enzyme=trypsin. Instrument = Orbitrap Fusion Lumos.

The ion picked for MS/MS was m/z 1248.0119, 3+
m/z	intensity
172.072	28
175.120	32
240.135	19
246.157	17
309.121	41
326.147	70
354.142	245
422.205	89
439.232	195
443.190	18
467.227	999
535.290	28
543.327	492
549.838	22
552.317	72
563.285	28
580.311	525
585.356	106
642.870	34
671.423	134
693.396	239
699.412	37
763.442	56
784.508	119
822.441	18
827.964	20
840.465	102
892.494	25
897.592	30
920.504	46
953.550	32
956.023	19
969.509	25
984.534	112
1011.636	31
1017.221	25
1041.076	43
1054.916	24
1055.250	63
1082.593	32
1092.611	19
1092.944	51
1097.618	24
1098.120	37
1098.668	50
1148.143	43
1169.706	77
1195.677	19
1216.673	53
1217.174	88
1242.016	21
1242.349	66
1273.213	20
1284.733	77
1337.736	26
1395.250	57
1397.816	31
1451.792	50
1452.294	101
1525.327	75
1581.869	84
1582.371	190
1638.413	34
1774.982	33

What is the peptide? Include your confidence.
[-17.0265]-QAGNIILFIDELHTLIGAGGAEGAIDASNILKPSLAR 0.99

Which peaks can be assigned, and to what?
int. GN 172.072, y1 175.120, y2 246.157, a4 326.147, b4 354.142, a5 439.232, b5 467.227, y5 543.327, y10²⁺ 549.838, a6 552.317, b6-NH3 563.285, b6 580.311, y11²⁺ 585.356, y12²⁺ 642.870, y6 671.423, b7 693.396, y13²⁺ 699.412, y15²⁺ 763.442, y7 784.508, y16²⁺ 827.964, b8 840.465, y8 897.592, y19²⁺ 920.504, b9 953.550, y20²⁺ 956.023, y21²⁺ 984.534, y9 1011.636, y22²⁺ 1041.076, y23²⁺ 1097.618, y23²⁺ M+1 1098.120, y10 1098.668, y24²⁺ 1148.143, y11 1169.706, y25²⁺ 1216.673, y25²⁺ M+1 1217.174, p-H2O³⁺ 1242.016, p-NH3³⁺ 1242.349, y26²⁺ 1273.213, y12 1284.733, y27²⁺ 1337.736, y28²⁺ 1395.250, y13 1397.816, y29²⁺ 1451.792, y29²⁺ M+1 1452.294, y30²⁺ 1525.327, y31²⁺ 1581.869, y31²⁺ M+1 1582.371, y32²⁺ 1638.413, b16 1774.982

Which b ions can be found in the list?
b4, b5, b6, b7, b8, b9 and b16.

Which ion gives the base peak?
m/z 467.227 is b5: the first 5 residues (QAGNI), charge 1+.